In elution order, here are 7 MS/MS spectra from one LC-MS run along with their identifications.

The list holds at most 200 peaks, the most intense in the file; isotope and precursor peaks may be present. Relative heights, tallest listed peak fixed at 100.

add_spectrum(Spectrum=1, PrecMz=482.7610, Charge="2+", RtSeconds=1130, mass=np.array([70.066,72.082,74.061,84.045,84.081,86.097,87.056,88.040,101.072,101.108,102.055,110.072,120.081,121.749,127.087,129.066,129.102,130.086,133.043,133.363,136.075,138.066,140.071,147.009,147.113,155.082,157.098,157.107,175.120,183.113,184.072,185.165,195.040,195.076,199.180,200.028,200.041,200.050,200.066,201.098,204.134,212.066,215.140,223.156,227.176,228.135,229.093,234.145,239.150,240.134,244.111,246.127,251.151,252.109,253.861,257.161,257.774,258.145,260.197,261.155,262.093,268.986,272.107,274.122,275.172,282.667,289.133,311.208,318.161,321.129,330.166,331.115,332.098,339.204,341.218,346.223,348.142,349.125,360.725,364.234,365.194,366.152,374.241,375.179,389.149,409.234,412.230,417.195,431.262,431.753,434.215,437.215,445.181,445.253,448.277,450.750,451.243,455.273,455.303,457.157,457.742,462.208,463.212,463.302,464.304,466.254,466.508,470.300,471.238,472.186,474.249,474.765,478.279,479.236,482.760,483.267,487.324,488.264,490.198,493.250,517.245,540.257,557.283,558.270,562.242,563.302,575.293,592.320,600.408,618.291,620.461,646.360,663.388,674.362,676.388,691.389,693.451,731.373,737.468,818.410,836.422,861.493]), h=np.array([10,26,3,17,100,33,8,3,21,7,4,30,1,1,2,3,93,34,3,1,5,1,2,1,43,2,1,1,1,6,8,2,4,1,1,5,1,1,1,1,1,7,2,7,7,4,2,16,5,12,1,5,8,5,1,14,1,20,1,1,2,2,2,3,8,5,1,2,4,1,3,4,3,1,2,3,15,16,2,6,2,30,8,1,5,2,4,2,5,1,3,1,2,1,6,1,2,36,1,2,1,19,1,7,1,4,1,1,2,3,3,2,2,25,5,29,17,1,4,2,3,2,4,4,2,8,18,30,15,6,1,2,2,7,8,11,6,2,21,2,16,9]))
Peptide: KC[Carbamidomethyl]IDTLSK, confident
Formula: C40H73N11O14S
Calculated mass: 963.5059 Da
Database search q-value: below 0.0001
From protein: FG-GAP repeat protein (FUT82_11210, A0A0B7GQC8)
Precursor neutral mass: 963.507 Da
Residues whose order the peaks leave open: none
Interpreted peaks: 74.061 is imm(T), 84.081 is imm(K-NH3), 86.097 is imm(L/I), 88.040 is imm(D), 101.108 is a_1, 129.102 is y_1-H2O, 130.086 is y_1-NH3, 133.043 is imm(C(cam)), 147.113 is y_1, 234.145 is y_2, 272.107 is b_2-NH3, 289.133 is b_2, 448.277 is y_4, 474.249 is prec-NH3(2+), 482.760 is prec(2+), 517.245 is b_4, 563.302 is y_5, 618.291 is b_5, 676.388 is y_6, 731.373 is b_6, 818.410 is b_7, 836.422 is y_7
Probably co-isolated: NNHILVQK (2+), giving 229.093 is b_2, 275.172 is y_2, 366.152 is b_3, 374.241 is y_3, 479.236 is b_4, 487.324 is y_4, 592.320 is b_5, 600.408 is y_5, 691.389 is b_6, 737.468 is y_6

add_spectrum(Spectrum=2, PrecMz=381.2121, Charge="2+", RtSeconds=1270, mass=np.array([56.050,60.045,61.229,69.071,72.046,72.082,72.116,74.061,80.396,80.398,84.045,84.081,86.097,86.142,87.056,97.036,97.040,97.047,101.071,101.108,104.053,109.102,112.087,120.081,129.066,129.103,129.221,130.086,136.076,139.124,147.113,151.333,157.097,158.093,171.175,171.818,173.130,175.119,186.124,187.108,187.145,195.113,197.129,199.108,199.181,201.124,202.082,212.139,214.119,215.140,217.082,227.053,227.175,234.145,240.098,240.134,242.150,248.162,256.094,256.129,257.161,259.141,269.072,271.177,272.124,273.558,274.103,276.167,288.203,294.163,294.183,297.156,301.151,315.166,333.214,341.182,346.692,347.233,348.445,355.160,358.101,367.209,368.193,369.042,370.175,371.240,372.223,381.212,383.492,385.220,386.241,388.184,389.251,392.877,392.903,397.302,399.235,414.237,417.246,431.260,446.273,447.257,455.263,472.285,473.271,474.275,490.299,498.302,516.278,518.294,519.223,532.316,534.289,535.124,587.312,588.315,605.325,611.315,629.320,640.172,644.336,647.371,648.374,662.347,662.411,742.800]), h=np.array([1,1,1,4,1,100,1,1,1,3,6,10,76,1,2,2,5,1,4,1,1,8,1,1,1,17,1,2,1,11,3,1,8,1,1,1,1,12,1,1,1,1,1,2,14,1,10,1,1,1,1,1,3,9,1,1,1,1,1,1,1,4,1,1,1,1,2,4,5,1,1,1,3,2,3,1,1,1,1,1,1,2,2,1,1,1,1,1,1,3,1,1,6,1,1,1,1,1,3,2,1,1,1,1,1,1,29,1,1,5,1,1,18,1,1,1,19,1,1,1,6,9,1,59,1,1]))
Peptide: VGDTLTR, confident
Formula: C31H56N10O12
Calculated mass: 760.4079 Da
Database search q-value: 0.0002
From protein: V-type ATP synthase alpha chain (atpA, A0A0B7GVM1)
Precursor neutral mass: 760.410 Da
Residues whose order the peaks leave open: none
Interpreted peaks: 72.082 is imm(V), 74.061 is imm(T), 86.097 is imm(L/I), 112.087 is imm(R-NH3), 129.103 is a_2, 157.097 is b_2, 158.093 is y_1-NH3, 175.119 is y_1, 187.145 is int. TL-CO, 197.129 is int. TL-H2O, 215.140 is int. TL, 217.082 is int. DT, 256.094 is int. GDT-H2O, 259.141 is y_2-NH3, 272.124 is b_3, 274.103 is int. GDT, 276.167 is y_2, 294.163 is y_5-H2O(2+), 355.160 is b_4-H2O, 371.240 is y_3-H2O, 372.223 is y_3-NH3, 381.212 is prec(2+), 389.251 is y_3, 472.285 is y_4-H2O, 473.271 is y_4-NH3, 474.275 is y_4-NH3 isotope, 490.299 is y_4, 605.325 is y_5, 644.336 is y_6-H2O, 662.347 is y_6

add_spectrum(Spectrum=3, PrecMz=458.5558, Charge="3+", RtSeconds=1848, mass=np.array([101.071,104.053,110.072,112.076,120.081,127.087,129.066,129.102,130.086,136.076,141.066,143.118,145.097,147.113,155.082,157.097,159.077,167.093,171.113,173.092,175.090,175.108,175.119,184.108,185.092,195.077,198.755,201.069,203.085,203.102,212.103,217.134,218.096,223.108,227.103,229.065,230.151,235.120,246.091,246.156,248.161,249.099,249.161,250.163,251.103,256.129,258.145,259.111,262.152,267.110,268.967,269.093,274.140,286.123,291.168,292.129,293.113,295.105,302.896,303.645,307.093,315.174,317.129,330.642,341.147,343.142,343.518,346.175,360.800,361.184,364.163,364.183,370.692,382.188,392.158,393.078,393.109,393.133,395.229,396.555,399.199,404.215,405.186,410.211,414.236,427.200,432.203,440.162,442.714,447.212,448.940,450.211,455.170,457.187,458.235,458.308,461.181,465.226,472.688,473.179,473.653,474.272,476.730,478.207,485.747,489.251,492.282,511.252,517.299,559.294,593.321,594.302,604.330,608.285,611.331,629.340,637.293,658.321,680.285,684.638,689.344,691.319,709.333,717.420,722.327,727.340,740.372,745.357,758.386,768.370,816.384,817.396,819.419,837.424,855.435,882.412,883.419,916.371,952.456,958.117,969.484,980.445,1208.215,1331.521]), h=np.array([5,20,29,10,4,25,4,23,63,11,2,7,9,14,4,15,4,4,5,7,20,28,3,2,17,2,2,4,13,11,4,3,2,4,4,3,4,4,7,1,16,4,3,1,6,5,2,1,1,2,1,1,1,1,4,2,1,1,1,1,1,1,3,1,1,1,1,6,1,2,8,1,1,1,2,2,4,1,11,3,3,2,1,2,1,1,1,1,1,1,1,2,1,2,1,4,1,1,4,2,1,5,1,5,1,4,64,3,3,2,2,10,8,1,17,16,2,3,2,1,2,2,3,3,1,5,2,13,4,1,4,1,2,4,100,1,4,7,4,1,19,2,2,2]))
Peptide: TTAMNPEHPFTK, confident
Formula: C60H92N16O19S
Calculated mass: 1372.6445 Da
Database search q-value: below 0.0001
From protein: Pyruvate:ferredoxin (Flavodoxin) oxidoreductase (nifJ, A0AAE6IUL6)
Precursor neutral mass: 1372.646 Da
Residues whose order the peaks leave open: none
Interpreted peaks: 104.053 is imm(M), 110.072 is imm(H), 120.081 is imm(F), 129.102 is y_1-H2O, 130.086 is y_1-NH3, 145.097 is int. TA-CO, 147.113 is y_1, 155.082 is int. TA-H2O, 173.092 is int. TA, 175.090 is int. AM-CO, 175.108 is a_2, 184.108 is int. NP-CO, 185.092 is b_2-H2O, 203.085 is int. AM, 203.102 is b_2, 212.103 is int. NP, 218.096 is int. MN-CO, 227.103 is int. PE, 230.151 is y_2-H2O, 235.120 is int. HP, 246.091 is int. MN, 248.161 is y_2, 249.099 is int. EH-H2O, 256.129 is b_3-H2O, 267.110 is int. EH, 274.140 is b_3, 315.174 is y_5(2+), 317.129 is int. AMN, 341.147 is int. NPE, 343.142 is int. MNP, 346.175 is int. PFT, 364.163 is int. PEH, 370.692 is y_6-H2O(2+), 382.188 is int. HPF, 395.229 is y_3, 474.272 is y_4-H2O, 476.730 is y_8-NH3(2+), 478.207 is int. NPEH, 492.282 is y_4, 608.285 is int. PEHPF, 611.331 is y_5-H2O, 629.340 is y_5, 709.333 is int. PEHPFT, 740.372 is y_6-H2O, 758.386 is y_6, 837.424 is y_7-H2O, 855.435 is y_7, 952.456 is y_8-NH3, 969.484 is y_8

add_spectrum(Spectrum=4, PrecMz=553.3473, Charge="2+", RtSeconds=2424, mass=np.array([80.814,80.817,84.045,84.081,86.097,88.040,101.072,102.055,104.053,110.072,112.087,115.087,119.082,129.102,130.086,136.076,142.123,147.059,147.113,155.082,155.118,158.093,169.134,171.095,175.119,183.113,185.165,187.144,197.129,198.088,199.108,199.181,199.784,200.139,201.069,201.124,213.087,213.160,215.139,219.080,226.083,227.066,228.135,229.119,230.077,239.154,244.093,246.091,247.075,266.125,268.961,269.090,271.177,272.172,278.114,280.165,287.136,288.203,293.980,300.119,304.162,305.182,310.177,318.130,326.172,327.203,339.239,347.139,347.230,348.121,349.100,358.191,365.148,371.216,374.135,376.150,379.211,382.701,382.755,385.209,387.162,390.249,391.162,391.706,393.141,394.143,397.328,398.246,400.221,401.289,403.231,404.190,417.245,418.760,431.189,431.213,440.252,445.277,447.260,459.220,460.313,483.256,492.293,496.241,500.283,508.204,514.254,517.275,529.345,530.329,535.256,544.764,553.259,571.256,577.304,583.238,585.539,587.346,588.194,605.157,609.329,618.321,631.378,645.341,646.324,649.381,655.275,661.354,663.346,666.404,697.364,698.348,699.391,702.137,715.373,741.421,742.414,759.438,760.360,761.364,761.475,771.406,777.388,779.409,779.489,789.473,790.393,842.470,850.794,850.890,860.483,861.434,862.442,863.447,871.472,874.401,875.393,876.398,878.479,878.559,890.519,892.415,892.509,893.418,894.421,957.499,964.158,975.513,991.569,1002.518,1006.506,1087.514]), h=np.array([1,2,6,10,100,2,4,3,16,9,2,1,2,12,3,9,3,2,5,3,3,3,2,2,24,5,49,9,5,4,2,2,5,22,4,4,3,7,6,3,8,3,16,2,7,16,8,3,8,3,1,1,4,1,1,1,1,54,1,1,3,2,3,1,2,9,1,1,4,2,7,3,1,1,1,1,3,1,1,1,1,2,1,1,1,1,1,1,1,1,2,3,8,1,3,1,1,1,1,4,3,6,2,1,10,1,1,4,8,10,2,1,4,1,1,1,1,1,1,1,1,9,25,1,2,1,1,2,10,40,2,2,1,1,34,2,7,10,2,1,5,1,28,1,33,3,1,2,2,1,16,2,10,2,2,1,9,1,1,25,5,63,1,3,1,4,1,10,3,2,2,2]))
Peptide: NLVIHQLIR, confident
Formula: C50H88N16O12
Calculated mass: 1104.6768 Da
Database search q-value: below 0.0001
Precursor neutral mass: 1104.680 Da
Residues whose order the peaks leave open: N1-L2
Interpreted peaks: 84.045 is imm(Q-NH3), 86.097 is imm(L/I), 101.072 is imm(Q), 110.072 is imm(H), 112.087 is imm(R-NH3), 158.093 is y_1-NH3, 175.119 is y_1, 200.139 is a_2, 228.135 is b_2, 271.177 is y_2-NH3, 288.203 is y_2, 310.177 is b_3-NH3, 327.203 is b_3, 379.211 is int. IHQ, 390.249 is y_6(2+), 401.289 is y_3, 492.293 is int. IHQL, 529.345 is y_4, 649.381 is y_5-NH3, 666.404 is y_5, 779.489 is y_6, 878.559 is y_7
Probably co-isolated: MDTQTILER (2+), giving 247.075 is b_2, 304.162 is y_2, 348.121 is b_3, 417.245 is y_3, 530.329 is y_4, 631.378 is y_5, 759.438 is y_6, 860.483 is y_7, 975.513 is y_8

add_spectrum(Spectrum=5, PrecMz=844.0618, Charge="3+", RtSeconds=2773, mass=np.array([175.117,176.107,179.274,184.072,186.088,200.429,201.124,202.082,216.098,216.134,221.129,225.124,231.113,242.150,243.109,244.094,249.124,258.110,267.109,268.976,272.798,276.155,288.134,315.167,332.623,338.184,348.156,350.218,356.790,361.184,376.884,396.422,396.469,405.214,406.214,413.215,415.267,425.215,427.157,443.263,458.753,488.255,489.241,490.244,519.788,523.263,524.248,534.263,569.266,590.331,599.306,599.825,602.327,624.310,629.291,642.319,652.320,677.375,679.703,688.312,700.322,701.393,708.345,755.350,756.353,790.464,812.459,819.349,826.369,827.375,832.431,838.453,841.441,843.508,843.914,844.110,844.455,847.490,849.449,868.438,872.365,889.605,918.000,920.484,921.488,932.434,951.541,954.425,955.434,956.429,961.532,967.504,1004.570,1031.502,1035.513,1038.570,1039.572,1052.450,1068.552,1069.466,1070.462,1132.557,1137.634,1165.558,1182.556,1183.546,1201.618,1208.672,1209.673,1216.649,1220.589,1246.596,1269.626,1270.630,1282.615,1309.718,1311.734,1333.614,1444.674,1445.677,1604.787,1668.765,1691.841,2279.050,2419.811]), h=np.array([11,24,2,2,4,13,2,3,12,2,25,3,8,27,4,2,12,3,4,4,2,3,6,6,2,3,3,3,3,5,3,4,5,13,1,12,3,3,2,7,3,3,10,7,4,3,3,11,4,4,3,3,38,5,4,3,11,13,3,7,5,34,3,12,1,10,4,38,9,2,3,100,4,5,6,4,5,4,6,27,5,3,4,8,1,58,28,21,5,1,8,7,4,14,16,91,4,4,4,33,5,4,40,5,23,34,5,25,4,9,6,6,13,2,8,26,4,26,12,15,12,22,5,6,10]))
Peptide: FTGSGGANGIATYSNTVIMM[Oxidation]QHEK, fairly confident
Formula: C107H168N30O37S2
Calculated mass: 2529.1628 Da
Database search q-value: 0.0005
Precursor neutral mass: 2529.164 Da
Residues whose order the peaks leave open: F1-T2, G3-I10, A11-Y13, M20-Q21, E23-K24
Interpreted peaks: 184.072 is int. GSG-H2O, 186.088 is int. GGA, 202.082 is int. GSG, 221.129 is a_2, 231.113 is b_2-H2O, 242.150 is int. GIA, 243.109 is int. GAN, 249.124 is b_2, 276.155 is y_2, 288.134 is b_3-H2O, 315.167 is int. NTV, 413.215 is y_3, 523.263 is y_4-H2O, 524.248 is y_4-NH3, 624.310 is y_5-CH4SO, 688.312 is y_5, 755.350 is y_6-CH4SO, 756.353 is y_6-CH4SO isotope, 819.349 is y_6, 826.369 is y_14-NH3(2+), 868.438 is y_7-CH4SO, 932.434 is y_7, 967.504 is y_8-CH4SO, 1031.502 is y_8, 1068.552 is y_9-CH4SO, 1132.557 is y_9, 1246.596 is y_10, 1269.626 is y_11-CH4SO, 1270.630 is y_11-CH4SO isotope, 1333.614 is y_11, 1604.787 is y_14-CH4SO, 1668.765 is y_14
Probably co-isolated: KSQVFSTAADGQTAVSIHVLQGER (3+), giving 175.117 is y_1, 216.134 is b_2, 361.184 is y_3, 443.263 is b_4, 489.241 is y_4, 590.331 is b_5, 602.327 is y_5, 701.393 is y_6, 838.453 is y_7, 849.449 is b_8, 920.484 is b_9, 951.541 is y_8, 1035.513 is b_10, 1038.570 is y_9, 1137.634 is y_10, 1208.672 is y_11, 1220.589 is b_12, 1309.718 is y_12

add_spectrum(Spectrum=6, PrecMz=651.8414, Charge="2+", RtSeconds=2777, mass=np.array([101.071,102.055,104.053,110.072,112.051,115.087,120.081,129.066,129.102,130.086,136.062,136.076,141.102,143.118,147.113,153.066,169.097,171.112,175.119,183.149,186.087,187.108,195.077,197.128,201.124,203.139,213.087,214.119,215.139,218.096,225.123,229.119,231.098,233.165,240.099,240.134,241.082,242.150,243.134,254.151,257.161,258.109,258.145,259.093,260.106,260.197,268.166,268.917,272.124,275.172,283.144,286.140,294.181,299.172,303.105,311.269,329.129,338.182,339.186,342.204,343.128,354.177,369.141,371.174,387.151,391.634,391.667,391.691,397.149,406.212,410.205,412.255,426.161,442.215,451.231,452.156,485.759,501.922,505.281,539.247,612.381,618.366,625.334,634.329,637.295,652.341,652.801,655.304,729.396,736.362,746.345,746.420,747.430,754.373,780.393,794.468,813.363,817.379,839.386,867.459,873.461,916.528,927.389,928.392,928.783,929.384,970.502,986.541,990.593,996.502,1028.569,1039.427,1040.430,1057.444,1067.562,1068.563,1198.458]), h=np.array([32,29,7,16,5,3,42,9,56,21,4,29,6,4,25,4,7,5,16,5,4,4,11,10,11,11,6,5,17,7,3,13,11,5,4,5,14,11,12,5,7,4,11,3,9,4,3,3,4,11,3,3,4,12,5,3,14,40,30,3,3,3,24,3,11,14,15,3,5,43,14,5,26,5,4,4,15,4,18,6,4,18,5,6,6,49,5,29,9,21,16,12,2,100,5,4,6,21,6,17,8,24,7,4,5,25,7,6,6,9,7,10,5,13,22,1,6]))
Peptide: EEQGLQLVMQK, confident
Formula: C55H95N15O19S
Calculated mass: 1301.6649 Da
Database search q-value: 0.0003
From protein: FecR domain-containing protein (FUT82_09700, A0A0B7GVK9)
Precursor neutral mass: 1301.668 Da
Residues whose order the peaks leave open: G4-L5
Interpreted peaks: 101.071 is imm(Q), 102.055 is a_1, 104.053 is imm(M), 129.102 is y_1-H2O, 130.086 is y_1-NH3, 147.113 is y_1, 231.098 is a_2, 241.082 is b_2-H2O, 257.161 is y_2-H2O, 258.145 is y_2-NH3, 259.093 is b_2, 275.172 is y_2, 299.172 is int. QGL, 369.141 is b_3-H2O, 387.151 is b_3, 406.212 is y_3, 412.255 is int. GLQL, 426.161 is b_4-H2O, 505.281 is y_4, 539.247 is b_5-H2O, 618.366 is y_5, 729.396 is y_6-NH3, 746.420 is y_6, 780.393 is b_7-H2O, 916.528 is y_8

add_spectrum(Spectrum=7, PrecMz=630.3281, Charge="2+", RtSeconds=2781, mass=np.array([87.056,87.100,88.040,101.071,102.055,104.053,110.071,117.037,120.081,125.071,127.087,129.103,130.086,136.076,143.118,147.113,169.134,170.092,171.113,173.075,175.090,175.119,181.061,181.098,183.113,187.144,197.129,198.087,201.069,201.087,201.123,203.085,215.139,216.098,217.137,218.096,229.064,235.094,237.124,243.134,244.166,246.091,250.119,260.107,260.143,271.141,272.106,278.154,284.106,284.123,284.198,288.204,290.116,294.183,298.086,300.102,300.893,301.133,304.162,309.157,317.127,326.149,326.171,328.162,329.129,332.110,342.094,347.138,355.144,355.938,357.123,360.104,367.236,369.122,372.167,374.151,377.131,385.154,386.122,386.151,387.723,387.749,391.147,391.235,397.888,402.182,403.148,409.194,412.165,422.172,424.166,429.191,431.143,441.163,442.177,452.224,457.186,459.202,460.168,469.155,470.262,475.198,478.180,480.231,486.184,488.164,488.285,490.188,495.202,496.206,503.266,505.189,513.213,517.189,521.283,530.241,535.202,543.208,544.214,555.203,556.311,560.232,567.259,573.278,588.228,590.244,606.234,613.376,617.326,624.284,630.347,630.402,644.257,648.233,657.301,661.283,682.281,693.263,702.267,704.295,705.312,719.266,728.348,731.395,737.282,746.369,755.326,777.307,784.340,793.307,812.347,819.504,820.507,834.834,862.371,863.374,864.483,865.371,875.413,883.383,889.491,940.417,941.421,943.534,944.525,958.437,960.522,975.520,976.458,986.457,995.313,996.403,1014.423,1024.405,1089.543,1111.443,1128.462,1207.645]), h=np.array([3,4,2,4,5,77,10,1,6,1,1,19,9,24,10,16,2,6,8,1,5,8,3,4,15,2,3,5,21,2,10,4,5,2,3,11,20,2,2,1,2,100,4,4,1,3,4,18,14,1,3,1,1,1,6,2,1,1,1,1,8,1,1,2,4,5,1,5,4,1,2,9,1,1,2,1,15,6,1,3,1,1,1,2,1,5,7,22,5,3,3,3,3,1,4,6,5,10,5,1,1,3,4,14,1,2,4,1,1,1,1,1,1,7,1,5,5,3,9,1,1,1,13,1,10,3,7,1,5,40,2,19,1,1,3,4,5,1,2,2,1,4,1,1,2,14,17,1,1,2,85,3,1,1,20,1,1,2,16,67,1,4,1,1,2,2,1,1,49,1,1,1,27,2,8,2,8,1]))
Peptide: GLITEEEALER, fairly confident
Formula: C53H90N14O21
Calculated mass: 1258.6405 Da
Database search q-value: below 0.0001
Precursor neutral mass: 1258.642 Da
Residues whose order the peaks leave open: G1-L2, A8-L9
Interpreted peaks: 102.055 is imm(E), 143.118 is a_2, 171.113 is b_2, 175.119 is y_1, 284.198 is b_3, 304.162 is y_2, 367.236 is b_4-H2O, 488.285 is y_4, 617.326 is y_5, 746.369 is y_6, 875.413 is y_7, 976.458 is y_8, 1089.543 is y_9
Probably co-isolated: MNMAGMGSAMMK (2+), giving 147.113 is y_1, 246.091 is b_2, 278.154 is y_2, 377.131 is b_3, 409.194 is y_3, 480.231 is y_4, 505.189 is b_5, 624.284 is y_6, 755.326 is y_7, 812.347 is y_8, 883.383 is y_9, 1014.423 is y_10, 1128.462 is y_11

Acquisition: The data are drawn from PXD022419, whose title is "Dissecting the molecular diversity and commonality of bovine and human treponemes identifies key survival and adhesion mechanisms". Experimental condition: organism: Treponema phagedenis; material: cell pellet. Digestion of the proteins employed trypsin. Mass spectrometer used: Q Exactive.